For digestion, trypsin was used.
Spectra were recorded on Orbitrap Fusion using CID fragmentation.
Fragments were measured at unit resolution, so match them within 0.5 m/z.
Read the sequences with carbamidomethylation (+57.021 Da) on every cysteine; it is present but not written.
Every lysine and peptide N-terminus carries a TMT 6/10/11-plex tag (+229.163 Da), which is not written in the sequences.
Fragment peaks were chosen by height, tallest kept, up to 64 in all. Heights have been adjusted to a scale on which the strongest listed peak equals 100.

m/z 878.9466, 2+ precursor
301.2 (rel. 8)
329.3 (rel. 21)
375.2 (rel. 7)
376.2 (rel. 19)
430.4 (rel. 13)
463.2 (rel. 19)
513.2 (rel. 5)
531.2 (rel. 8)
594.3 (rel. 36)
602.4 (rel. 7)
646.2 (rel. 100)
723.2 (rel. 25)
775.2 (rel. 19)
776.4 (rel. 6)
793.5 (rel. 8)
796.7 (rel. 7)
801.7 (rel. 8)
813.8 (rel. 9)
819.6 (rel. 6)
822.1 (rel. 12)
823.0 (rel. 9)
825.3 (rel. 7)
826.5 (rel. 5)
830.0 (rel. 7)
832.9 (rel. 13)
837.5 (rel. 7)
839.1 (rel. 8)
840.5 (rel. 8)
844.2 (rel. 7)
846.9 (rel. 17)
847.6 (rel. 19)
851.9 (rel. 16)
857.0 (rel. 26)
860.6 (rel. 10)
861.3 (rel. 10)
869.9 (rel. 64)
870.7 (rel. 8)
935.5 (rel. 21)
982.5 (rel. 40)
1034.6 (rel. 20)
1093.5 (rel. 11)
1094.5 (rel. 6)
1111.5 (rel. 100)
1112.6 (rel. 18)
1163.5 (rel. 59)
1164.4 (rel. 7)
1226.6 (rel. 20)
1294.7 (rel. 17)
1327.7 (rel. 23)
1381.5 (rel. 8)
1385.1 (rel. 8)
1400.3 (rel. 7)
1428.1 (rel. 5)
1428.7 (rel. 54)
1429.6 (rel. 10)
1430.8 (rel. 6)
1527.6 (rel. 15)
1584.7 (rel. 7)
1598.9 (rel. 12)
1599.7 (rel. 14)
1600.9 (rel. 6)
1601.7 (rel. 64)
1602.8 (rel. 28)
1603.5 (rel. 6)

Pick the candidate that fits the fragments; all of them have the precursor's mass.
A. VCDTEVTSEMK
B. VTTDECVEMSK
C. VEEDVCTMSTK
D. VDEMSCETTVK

Best fit: B
b and y ion matches: 6 for A, 20 for B, 6 for C and 4 for D.

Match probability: 99%
Assigned peaks: y1 (376.2) | y2 (463.2) | y3 (594.3) | y4 (723.2) | y6 (982.5) | y7 (1111.5) | y8 (1226.6) | y9 (1327.7) | y10 (1428.7) | b1 (329.3) | b2 (430.4) | b3 (531.2) | b4 (646.2) | b6 (935.5) | b7 (1034.6) | b8 (1163.5) | b9 (1294.7) | b10 (1381.5) | y7-H2O (1093.5) | b3-H2O (513.2) | a1 (301.2) | prec-H2O++ (869.9) | y7 iso1 (1112.6) | b8 iso1 (1164.4) | y10 iso1 (1429.6)